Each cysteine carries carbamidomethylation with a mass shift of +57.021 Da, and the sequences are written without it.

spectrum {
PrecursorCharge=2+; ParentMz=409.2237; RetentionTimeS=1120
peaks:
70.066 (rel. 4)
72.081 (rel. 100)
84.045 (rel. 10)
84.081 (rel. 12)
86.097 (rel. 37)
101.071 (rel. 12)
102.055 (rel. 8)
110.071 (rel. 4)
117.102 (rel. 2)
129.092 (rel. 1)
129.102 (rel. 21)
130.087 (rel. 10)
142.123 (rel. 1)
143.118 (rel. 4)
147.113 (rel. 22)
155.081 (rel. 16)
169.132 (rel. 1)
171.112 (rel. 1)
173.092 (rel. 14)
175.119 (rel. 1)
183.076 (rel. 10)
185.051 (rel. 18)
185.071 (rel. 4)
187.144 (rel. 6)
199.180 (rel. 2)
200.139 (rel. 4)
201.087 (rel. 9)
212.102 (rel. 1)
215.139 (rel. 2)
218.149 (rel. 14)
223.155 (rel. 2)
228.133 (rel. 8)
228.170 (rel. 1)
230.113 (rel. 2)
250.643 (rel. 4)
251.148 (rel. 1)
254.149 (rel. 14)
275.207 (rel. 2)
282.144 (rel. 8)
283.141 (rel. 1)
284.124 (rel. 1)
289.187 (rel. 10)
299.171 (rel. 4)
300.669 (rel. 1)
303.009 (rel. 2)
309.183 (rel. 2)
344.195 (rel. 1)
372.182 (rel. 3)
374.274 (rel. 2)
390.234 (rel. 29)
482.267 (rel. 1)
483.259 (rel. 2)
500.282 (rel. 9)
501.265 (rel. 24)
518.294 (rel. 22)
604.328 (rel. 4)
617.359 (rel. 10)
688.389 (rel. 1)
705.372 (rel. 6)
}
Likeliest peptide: EAVQTAAK
Estimated confidence: very high, 99%
Modifications: none | Calculated monoisotopic mass: 816.4341 Da | Error: -1.6 ppm | Cleavages seen: 7 of 7 | Protein match: Aspartyl aminopeptidase (DNPEP, Q9ULA0) | Protein positions: 22-29 | Observed mass: 816.433 Da | Order not shown by the fragments: none
Fragment matches: {"Imm-V": 72.081, "Imm-E-H2O": 84.045, "Imm-K-NH3": 84.081, "Imm-Q": 101.071, "a_1": 102.055, "y_1-H2O": 129.102, "y_1-NH3": 130.087, "int. AV-CO": 143.118, "y_1": 147.113, "int. AV": 171.112, "a_2": 173.092, "b_2-H2O": 183.076, "y_2-H2O": 200.139, "b_2": 201.087, "int. QT-H2O": 212.102, "y_2": 218.149, "int. VQ": 228.133, "int. QT": 230.113, "y_5-H2O^2+": 250.643, "b_3-H2O": 282.144, "y_3": 289.187, "int. AVQ": 299.171, "y_6-NH3^2+": 300.669, "y_6^2+": 309.183, "y_4": 390.234, "y_5-H2O": 500.282, "y_5-NH3": 501.265, "y_5": 518.294, "y_6": 617.359, "y_7": 688.389}

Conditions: Organism of origin: Homo sapiens. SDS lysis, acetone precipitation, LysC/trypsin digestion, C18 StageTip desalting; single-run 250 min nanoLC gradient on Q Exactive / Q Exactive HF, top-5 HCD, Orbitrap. Sample details: material: high-grade serous ovarian tumour tissue; clinical group: high-grade serous ovarian cancer. Protease for the digest: trypsin. Fragment ions were generated by HCD.